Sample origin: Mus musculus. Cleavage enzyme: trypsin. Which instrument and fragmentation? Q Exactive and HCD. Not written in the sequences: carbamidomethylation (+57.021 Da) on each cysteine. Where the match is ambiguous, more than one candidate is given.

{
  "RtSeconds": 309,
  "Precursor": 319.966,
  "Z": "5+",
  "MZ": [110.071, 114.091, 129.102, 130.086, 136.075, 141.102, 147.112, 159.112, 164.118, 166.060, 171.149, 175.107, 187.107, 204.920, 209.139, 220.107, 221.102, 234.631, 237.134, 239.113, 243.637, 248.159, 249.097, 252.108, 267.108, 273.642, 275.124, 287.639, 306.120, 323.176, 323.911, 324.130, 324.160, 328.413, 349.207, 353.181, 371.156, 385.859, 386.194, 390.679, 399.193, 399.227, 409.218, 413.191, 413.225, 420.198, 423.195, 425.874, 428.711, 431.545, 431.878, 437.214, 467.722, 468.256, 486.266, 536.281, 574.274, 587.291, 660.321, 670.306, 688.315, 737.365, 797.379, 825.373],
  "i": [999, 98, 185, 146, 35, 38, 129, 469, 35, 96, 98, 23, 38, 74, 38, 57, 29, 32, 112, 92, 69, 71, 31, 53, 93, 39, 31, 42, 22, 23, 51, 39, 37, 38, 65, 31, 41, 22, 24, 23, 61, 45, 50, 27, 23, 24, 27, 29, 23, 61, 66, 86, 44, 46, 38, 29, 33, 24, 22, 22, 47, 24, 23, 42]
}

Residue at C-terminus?
Lysine (K).

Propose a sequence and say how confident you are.
SVVHEGLHNHHTTK
Posterior probability: 99%

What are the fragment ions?
110.071: Imm-H; 129.102: y1-H2O; 130.086: y1-NH3; 147.112: y1; 159.112: a2; 175.107: y3(2+); 187.107: b2; 209.139: internal VH-CO; 221.102: internal HT-H2O; 234.631: y4-H2O(2+); 237.134: internal VH; 239.113: internal HT; 243.637: y4(2+); 248.159: y2; 249.097: internal HE-H2O; 252.108: internal HN; 267.108: internal HE; 275.124: internal HH; 306.120: internal HEG-H2O; 324.130: internal HEG; 349.207: y3; 423.195: internal VHEG; 428.711: y7-H2O(2+); 437.214: internal HEGL; 468.256: y4-H2O; 486.266: y4; 587.291: y10(2+); 737.365: y6

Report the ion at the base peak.
The ion Imm-H accounts for m/z 110.071: the immonium ion of histidine.